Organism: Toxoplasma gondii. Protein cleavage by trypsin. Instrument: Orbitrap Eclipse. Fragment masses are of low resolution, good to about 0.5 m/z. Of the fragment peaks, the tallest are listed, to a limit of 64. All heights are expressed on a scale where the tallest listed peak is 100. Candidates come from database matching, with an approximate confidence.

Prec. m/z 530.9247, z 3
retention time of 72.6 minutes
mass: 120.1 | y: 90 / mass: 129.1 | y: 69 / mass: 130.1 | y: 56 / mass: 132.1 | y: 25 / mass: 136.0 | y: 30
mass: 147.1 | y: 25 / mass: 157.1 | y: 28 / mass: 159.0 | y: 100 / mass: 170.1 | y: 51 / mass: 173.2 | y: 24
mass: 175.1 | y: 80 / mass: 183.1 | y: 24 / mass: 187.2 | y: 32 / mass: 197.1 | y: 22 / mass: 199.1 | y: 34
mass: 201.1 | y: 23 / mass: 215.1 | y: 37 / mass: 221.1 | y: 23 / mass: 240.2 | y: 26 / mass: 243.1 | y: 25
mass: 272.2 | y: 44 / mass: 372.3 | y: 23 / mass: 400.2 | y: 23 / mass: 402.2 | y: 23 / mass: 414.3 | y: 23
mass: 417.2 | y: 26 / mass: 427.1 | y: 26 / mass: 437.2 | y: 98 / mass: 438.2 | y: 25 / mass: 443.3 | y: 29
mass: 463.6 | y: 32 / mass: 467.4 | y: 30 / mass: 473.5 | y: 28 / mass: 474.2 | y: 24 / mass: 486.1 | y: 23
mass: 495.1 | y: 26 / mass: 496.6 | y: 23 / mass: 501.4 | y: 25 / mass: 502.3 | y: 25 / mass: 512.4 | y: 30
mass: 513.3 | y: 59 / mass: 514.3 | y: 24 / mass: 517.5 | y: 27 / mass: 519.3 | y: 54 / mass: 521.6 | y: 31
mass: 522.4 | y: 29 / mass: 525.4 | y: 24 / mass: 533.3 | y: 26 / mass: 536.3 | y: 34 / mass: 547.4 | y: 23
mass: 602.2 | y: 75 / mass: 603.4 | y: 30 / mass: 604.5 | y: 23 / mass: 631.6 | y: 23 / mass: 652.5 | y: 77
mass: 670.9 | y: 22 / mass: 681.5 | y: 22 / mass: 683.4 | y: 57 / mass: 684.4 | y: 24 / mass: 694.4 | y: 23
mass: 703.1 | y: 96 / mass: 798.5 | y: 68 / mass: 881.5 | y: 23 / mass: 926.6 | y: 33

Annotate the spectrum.
175.1  y(1)
437.2  y(3)
683.4  y(5)
798.5  y(6)
926.6  y(7)
602.2  y(9)^2
652.5  y(10)^2
703.1  y(11)^2
157.1  y(1)-H2O
536.3  y(4) or b(4)
120.1  F immonium
159.0  W immonium
438.2  y(3) M+1
684.4  y(5) M+1

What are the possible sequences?
WTTFEKDFVFDR
Est. probability: 99%
Other possibilities: nothing close

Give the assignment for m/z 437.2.
That's y(3) at m/z 437.2, in other words the last 3 residues (FDR), charge 1+.

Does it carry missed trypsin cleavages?
The count is 1, after K6.